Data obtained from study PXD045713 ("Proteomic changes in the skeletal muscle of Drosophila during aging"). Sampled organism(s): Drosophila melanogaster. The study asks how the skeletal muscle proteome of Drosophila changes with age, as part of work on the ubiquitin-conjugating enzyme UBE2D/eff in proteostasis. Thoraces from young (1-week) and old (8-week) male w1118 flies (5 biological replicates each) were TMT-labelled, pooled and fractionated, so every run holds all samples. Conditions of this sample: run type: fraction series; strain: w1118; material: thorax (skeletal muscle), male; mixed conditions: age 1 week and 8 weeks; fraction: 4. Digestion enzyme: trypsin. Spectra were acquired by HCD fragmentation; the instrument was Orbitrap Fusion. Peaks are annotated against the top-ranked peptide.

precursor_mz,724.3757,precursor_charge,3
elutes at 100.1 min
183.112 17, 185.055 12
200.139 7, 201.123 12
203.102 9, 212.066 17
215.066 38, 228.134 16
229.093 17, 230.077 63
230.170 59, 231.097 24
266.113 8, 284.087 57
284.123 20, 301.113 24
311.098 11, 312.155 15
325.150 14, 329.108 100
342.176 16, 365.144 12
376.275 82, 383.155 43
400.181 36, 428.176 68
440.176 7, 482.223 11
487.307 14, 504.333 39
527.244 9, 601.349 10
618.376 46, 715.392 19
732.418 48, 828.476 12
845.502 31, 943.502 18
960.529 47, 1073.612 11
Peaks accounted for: b3 at 329.108, y1 at 376.275, b4 at 428.176, DN internal at 230.077, tag ion at 230.170, y4 at 732.418, y6 at 960.529, y3 at 618.376, y2 at 504.333, b2 at 215.066, a4 at 400.181, y5 at 845.502, a3 at 301.113, TE internal at 231.097, y4-NH3 at 715.392, y6-NH3 at 943.502, VT-H2O internal at 183.112, NN internal at 229.093, LNN internal at 342.176, LN internal at 228.134, y2-NH3 at 487.307, VT internal at 201.123, y5-NH3 at 828.476, y7 at 1073.612, b3-H2O at 311.098, y3-NH3 at 601.349, TE-CO internal at 203.102, b5 at 527.244, LN-CO internal at 200.139
Best hit: (ac)-GDNVVTELNNLDLNNQK(tmt), very strong, 99%
Formula: C88[13C]4H152N25[15N]O34; Theoretical neutral mass: 2170.1069 Da; Intensity explained: 81%; Bonds covered: 11 of 16; Protein match: threonine--tRNA ligase (ThrRS, Q8IGC5); Location: 2-18